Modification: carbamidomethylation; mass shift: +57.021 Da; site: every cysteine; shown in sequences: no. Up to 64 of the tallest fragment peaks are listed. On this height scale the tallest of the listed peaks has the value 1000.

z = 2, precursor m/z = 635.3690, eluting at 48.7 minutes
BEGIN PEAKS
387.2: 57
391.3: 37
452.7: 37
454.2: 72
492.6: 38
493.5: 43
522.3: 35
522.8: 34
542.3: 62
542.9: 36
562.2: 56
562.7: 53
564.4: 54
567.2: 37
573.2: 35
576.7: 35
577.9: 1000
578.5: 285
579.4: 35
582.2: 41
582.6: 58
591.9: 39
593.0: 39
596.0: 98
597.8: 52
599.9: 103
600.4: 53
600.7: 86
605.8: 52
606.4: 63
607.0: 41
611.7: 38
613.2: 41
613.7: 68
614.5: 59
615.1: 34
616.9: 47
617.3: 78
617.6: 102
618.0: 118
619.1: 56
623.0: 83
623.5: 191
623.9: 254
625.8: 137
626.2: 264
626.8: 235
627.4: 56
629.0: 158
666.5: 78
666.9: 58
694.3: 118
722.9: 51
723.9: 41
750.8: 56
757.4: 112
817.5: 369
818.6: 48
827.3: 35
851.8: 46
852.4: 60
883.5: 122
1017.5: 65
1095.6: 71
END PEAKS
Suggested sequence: DAGRIAGLEVLR (0.98)
Modifications: none
Formula: C54H96N18O17
Error: +2.6 ppm
Intensity explained: 27%
Assigned peaks: y3 = 387.2 | b6-NH3 = 567.2 | y11^2 = 577.9 | parent-H2O^2 = 626.2 | y7 = 757.4 | b9 = 883.5 | b11 = 1095.6

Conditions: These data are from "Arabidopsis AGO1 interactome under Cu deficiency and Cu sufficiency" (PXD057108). The sample under study is from Arabidopsis thaliana. The study searches for proteins interacting with ARGONAUTE 1 (AGO1) in Arabidopsis seedlings grown under copper deficiency or copper sufficiency. Twin-Strep-tagged AGO1 complexes from independent transgenic lines were affinity purified and identified by tandem MS, with a TST-GFP line as a control for nonspecific binding. Conditions of this sample: strain: Col-0; material: seedlings; time: 12 days growth; extract: Strep-Tactin affinity purification of TST-AGO1 complexes. The peptides result from digestion with trypsin. Fragmentation: CID; instrument: Orbitrap Fusion. Fragments were measured at unit resolution, so match them within 0.5 m/z.